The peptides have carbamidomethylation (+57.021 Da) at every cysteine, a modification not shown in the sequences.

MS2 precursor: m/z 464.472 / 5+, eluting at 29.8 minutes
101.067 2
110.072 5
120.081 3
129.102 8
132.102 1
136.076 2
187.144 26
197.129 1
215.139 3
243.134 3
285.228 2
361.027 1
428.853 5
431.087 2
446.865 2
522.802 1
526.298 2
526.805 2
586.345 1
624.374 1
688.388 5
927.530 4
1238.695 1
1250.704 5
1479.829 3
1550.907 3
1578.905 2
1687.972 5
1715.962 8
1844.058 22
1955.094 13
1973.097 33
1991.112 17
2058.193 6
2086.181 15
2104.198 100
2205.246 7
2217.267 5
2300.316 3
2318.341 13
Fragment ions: 2104.198 y17 | 187.144 a2 | 2086.181 y17-H2O | 2318.341 parent | 2058.193 b17 | 2217.267 y18 | 110.072 Imm-H | 215.139 b2 | 243.134 y2-H2O | 526.298 y4 | 197.129 b2-H2O | 132.102 y1 | 1238.695 y10
Proposed peptide: TLPRKIEELKRSQNVHKEL
Est. probability: 90%
Other possibilities: none
Elemental formula: C101H176N32O30
Explained intensity: 53%
Bond coverage: 6 of 18
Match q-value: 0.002
Source protein: Carboxylic ester hydrolase (Ces2g, E9PV38)
Position in protein: 542-560
Species: Mus musculus

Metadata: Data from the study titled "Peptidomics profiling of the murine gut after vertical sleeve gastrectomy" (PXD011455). The sample under study is from Mus musculus. Recorded for this sample: extract: 80% acetonitrile supernatant, HLB solid phase extraction, reduced and alkylated peptides. Data were acquired on peptides that had not been treated with a protease. MS/MS acquired on Q Exactive.